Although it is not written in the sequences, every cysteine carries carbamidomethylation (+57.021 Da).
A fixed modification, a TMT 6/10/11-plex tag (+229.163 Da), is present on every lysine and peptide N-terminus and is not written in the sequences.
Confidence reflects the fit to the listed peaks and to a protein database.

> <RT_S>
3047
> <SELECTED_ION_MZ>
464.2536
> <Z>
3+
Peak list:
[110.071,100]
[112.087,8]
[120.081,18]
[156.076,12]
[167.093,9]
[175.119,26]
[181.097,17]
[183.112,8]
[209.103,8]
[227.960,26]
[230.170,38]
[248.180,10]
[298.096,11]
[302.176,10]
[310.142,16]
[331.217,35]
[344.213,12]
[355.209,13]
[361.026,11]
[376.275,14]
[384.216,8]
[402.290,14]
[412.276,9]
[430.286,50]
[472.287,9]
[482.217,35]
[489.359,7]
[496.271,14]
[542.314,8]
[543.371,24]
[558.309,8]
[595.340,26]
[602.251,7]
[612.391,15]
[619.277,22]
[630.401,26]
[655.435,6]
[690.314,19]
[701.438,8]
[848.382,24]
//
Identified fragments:
110.071  immonium H
112.087  immonium R-NH3
120.081  immonium F
175.119  y1
209.103  int AH
230.170  tag ion
298.096  int HC
310.142  y4^2+
331.217  b1
402.290  a2
412.276  b2-H2O
430.286  b2
482.217  y3
543.371  b3
602.251  y4-NH3
612.391  b4-H2O
619.277  y4
630.401  b4
690.314  y5
701.438  b5
848.382  y7
Best match: TVLSAAHCFR
ID confidence: 85%
Lower-ranked matches: TVISAAHCFR (prob. 15%)
Mass alone cannot separate the I and L versions.
PTMs: only the fixed ones | Calculated monoisotopic mass: 1389.7390 Da | Error: -0.0 ppm | Matched intensity: 69% | Order taken from the database: C8-F9

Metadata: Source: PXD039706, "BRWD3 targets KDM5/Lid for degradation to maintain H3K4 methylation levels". Species sampled: Drosophila melanogaster. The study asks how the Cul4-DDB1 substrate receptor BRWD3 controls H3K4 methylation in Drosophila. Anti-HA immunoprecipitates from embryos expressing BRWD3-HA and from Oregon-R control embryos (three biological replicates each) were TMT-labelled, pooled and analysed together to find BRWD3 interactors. Sample conditions: material: embryos; time: 18-24 h after egg laying; extract: anti-HA immunoprecipitation; mixed conditions: BRWD3-HA IP and Oregon-R control IP, 3 replicates each. The protein sample was treated with trypsin for digestion. Instrument: Orbitrap Fusion (fragmentation by HCD).